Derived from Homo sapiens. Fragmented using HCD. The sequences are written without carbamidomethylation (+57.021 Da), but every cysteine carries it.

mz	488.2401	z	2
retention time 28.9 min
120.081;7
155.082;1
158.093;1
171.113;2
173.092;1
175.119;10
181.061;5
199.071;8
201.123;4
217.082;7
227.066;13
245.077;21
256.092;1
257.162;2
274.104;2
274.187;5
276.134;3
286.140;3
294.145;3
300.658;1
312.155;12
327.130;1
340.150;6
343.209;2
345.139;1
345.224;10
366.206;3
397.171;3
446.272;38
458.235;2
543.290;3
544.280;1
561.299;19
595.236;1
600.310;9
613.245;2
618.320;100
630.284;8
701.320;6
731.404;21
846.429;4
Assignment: EDIGDTAVR [secure, 99%]
PTMs: none
Monoisotopic mass: 974.4669 Da
Matched intensity: 82%
Cleavages seen: 8 of 8
Neutral mass: 974.466 Da
Order taken from the database: none
Explained peaks:
155.082 → internal-TA-H2O
158.093 → y1-NH3+
171.113 → internal-IG
173.092 → internal-TA
175.119 → y1+
217.082 → a2+
227.066 → b2-H2O+
245.077 → b2+
256.092 → internal-GDT-H2O
257.162 → y2-NH3+
274.104 → internal-GDT
274.187 → y2+
286.140 → internal-DIG
300.658 → y6-H2O++
340.150 → b3-H2O+
345.139 → internal-GDTA
345.224 → y3+
366.206 → y7++
397.171 → b4-H2O+
446.272 → y4+
543.290 → y5-H2O+
561.299 → y5+
600.310 → y6-H2O+
613.245 → b6-H2O+
618.320 → y6+
731.404 → y7+
846.429 → y8+